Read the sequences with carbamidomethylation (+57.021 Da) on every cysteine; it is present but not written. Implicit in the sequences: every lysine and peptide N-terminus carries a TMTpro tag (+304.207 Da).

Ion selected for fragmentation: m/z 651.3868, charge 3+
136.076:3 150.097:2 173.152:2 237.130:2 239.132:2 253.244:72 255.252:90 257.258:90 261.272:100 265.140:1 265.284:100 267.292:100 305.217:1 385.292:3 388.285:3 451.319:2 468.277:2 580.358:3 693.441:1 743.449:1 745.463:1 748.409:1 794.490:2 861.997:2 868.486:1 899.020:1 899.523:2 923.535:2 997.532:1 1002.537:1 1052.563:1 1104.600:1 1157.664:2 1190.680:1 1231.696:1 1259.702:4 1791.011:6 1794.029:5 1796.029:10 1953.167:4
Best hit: YKEETIEK (prob. 90%)
Modifications: only the fixed ones
Calculated monoisotopic mass: 1951.1448 Da
Bond coverage: 7 of 7
Neutral mass: 1951.139 Da
Order taken from the database: none
Matched peaks: 1259.70 = b5, 580.36 = y2, 136.08 = Y immonium, 794.49 = y4, 451.32 = y1, 468.28 = b1, 923.54 = y5, 693.44 = y3, 1052.56 = y6

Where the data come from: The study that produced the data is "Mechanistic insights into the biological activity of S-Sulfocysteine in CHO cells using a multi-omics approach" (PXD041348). The sample was taken from Cricetulus griseus. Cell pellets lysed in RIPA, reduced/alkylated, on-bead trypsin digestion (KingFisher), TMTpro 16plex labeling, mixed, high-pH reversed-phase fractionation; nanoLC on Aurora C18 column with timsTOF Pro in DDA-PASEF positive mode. Recorded for this sample: run type: fraction series; strain: CHO-K1 GS; material: cells; extract: tryptic peptides, high pH reversed-phase fraction; fraction: fraction 2. The peptides result from digestion with trypsin. The mass spectrometer used for acquisition was timsTOF Pro.